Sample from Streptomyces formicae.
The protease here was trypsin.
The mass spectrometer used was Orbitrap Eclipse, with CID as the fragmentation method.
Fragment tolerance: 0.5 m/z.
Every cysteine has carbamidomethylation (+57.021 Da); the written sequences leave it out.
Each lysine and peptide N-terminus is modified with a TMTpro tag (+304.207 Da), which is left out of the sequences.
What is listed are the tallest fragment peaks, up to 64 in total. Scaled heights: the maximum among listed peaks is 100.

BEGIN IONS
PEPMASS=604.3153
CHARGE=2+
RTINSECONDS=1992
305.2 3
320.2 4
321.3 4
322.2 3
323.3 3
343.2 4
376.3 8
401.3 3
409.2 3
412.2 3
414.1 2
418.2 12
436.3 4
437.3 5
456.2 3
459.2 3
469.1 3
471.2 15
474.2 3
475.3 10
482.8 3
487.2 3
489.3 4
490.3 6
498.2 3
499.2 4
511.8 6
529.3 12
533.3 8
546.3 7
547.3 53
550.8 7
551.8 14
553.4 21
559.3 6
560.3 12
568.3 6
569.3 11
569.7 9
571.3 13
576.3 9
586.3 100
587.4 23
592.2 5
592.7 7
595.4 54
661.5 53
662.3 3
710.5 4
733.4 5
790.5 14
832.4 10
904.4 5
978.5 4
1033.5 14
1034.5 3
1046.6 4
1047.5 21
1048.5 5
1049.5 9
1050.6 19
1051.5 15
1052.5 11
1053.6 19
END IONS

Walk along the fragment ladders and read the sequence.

Precursor at m/z 604.3153 and 2+, hence neutral mass 1206.616 Da.

With water plus a proton (19.018) as the starting point, the y ladder from the C-terminus reads:
y(n) 418.2: +399.2 = residues left unassigned
y(n) 547.3: +129.1 = E
y(n) 733.4: +186.1 = a gap (could be W, or A + D, or E + G, or S + V, in either order)
y(n) 832.4: +99.0 = V
From the end of the y ladder to the whole peptide (MH+): 375.2 = A with the terminal +304.21

Starting from a proton (1.007), the b series reads from the N-terminus:
b1 376.3: +375.3 = A with the terminal +304.21
b2 475.3: +99.0 = V
b3 546.3: +71.0 = A
b4 661.5: +115.2 = D
b5 790.5: +129.0 = E
b6 904.4: +113.9 = N
b7 1033.5: +129.1 = E
From the final b ion to the full peptide (MH+, water subtracted): 156.1 = R

The peptide assignment is AVADENER, for which the calculated mass is 1206.617 Da.

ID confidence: 99%
Ion assignments:
418.2,y3 +NER
547.3,y4 +E
733.4,y6 +AD
832.4,y7 +V
376.3,b1 +A
475.3,b2 +V
546.3,b3 +A
661.5,b4 +D
790.5,b5 +E
904.4,b6 +N
1033.5,b7 +E
401.3,y3-17
529.3,y4-18
595.4,precursor-18(2+)
1034.5,b7 iso1